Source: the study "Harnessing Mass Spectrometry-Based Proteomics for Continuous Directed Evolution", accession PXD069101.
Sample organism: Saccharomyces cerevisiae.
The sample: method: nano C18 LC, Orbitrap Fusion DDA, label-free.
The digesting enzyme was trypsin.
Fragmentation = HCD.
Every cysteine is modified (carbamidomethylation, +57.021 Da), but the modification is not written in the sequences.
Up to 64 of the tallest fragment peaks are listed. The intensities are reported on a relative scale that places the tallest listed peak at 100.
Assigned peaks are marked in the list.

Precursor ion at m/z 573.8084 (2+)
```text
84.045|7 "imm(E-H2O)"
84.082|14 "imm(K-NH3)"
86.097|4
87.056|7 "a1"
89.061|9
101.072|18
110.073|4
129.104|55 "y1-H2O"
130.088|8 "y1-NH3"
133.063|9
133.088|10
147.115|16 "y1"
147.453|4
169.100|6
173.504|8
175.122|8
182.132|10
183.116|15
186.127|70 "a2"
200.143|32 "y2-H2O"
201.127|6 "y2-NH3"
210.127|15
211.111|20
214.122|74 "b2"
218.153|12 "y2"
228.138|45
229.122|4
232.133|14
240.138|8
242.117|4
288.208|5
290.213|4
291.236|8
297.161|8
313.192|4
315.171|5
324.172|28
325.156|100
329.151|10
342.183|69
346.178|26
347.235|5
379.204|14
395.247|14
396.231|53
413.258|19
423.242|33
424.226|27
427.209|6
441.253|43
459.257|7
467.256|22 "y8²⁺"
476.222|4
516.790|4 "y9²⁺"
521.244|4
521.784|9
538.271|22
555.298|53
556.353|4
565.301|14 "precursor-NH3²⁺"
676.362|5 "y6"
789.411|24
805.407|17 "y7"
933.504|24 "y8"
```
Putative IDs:
1) NVKEEETVAK (firm)
PTMs: none
Monoisotopic mass: 1145.5928 Da
Mass error: +8.2 ppm
Matched intensity: 32%
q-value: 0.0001
Protein match: Small ribosomal subunit protein eS8A (RPS8A, P0CX39)
Protein positions: 126-135
Organism: Saccharomyces cerevisiae
Neutral mass: 1145.602 Da
Stretches of unproven order: E5-V8